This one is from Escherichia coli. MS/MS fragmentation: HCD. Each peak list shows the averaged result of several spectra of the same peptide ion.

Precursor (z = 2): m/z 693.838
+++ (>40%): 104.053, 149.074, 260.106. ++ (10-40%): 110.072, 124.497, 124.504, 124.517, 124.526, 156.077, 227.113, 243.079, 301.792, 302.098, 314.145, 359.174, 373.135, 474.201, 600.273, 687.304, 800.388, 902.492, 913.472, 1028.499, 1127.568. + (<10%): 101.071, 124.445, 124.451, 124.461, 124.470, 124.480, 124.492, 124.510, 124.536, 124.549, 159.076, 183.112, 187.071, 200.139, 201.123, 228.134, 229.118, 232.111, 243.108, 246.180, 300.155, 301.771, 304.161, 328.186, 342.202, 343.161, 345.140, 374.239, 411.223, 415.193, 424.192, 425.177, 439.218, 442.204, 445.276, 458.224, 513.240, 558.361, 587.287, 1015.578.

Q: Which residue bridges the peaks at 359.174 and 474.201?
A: The gap is 115.027, which matches aspartate (D), residue mass 115.027.

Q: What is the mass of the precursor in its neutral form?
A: The m/z less the proton mass (1.00728), all multiplied by 2, is 1385.661 Da.

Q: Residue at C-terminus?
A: Histidine, i.e. H.

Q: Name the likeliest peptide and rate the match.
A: MQVDLLSSAQSAH
Match probability: 99%

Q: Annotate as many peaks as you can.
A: 156.08 y1+, 227.11 y2+, 314.15 y3+, 442.20 y4+, 513.24 y5+, 600.27 y6+, 687.30 y7+, 800.39 y8+, 913.47 y9+, 1028.50 y10+, 1127.57 y11+, 260.11 b2+, 359.17 b3+, 474.20 b4+, 587.29 b5+, 424.19 y4-H2O+, 425.18 y4-NH3+, 243.08 b2-NH3+, 232.11 a2+, 159.08 SA internal, 183.11 LS-H2O internal, 200.14 QV-CO internal, 201.12 LS internal, 228.13 QV internal, 229.12 DL internal, 328.19 VDL internal, 342.20 DLL internal, 343.16 QVD internal, 101.07 imm(Q), 104.05 imm(M), 110.07 imm(H)